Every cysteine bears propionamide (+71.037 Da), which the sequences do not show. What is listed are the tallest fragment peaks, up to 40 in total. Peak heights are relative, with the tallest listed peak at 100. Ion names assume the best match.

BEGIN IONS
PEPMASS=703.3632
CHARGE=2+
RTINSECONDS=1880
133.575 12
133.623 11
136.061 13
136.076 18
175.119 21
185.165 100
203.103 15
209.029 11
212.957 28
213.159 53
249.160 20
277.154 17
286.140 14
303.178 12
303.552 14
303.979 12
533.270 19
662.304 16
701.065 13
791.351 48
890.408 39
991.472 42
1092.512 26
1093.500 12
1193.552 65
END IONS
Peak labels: 175.119 -> y1 +R; 303.178 -> y2 +Q; 533.270 -> y4 +TE; 662.304 -> y5 +E; 791.351 -> y6 +E; 890.408 -> y7 +V; 991.472 -> y8 +T; 1092.512 -> y9 +T; 1193.552 -> y10 +T; 213.159 -> b2 +VI; 185.165 -> a2; 203.103 -> int(TT)
Peptide: VITTTVEETEQR
Estimated probability: 99%
Modifications: none
Molecular formula: C58H100N16O24
Error: +1.6 ppm
Bonds covered: 9 of 11
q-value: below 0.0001
Organism: Bos taurus

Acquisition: The origin of the sample is Bos taurus. Recorded for this sample: strain: German Holstein; material: kidney cortex and medulla; medium: total mixed ration, 15% crude protein. Cleavage enzyme: trypsin. MS used: Q Exactive HF.